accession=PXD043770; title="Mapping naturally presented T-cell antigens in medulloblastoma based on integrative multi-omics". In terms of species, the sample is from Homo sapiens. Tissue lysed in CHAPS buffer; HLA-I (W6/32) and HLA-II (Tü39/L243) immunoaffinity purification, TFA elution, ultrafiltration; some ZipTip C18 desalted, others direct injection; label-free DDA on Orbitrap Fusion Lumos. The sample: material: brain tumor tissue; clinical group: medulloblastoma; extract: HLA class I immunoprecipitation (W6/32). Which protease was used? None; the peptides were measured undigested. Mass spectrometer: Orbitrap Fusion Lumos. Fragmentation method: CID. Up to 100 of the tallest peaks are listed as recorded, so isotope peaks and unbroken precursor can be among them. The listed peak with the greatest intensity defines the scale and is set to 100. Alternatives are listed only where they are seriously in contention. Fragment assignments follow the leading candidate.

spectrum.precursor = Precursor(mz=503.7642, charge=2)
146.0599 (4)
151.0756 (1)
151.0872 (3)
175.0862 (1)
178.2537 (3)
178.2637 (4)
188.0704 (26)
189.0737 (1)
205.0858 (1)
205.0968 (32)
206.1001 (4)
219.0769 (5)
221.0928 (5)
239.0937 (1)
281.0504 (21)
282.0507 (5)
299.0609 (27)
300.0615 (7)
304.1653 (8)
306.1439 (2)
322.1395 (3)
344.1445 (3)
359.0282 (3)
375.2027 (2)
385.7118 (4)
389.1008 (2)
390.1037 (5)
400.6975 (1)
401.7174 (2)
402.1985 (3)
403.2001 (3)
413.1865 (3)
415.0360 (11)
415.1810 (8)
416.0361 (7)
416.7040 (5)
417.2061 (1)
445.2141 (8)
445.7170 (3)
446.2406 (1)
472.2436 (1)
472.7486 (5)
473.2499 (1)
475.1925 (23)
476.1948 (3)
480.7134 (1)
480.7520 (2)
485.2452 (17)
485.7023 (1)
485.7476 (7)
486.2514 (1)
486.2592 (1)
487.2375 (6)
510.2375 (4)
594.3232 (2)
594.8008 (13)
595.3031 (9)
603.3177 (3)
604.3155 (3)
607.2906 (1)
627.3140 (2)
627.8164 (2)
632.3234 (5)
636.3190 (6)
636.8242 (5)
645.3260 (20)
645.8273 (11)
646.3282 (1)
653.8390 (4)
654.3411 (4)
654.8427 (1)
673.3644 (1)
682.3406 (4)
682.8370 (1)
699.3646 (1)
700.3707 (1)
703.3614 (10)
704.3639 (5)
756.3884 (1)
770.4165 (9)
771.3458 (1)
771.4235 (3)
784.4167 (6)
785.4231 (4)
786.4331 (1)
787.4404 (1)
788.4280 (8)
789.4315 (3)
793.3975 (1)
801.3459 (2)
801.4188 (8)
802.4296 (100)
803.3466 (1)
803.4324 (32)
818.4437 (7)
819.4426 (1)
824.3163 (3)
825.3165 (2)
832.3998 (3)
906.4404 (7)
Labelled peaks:
ion	m/z
y(1)	205.0968
y(2)	304.1653
y(3)	375.2027
y(7)	818.4437
b(6)	632.3234
b(7)	703.3614
b(8)	802.4296
b(8)^2	401.7174
y(7)-17	801.4188
b(4)-17	415.1810
b(8)-18	784.4167
y(1) iso1	206.1001
b(7) iso1	704.3639
b(8)-18 iso1	785.4231
b(8)-18 iso2	786.4331
b(8)-18 iso3	787.4404
b(8) iso1	803.4324
y(7) iso1	819.4426
Peptide: STDKTVAVW
Est. probability: 0.99
Modified residues: none
Chemical formula: C45H71N11O15
Precursor error: +0.7 ppm
Explained intensity: 37%
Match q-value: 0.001
Residues whose order the peaks leave open: S1-T2, D3-V6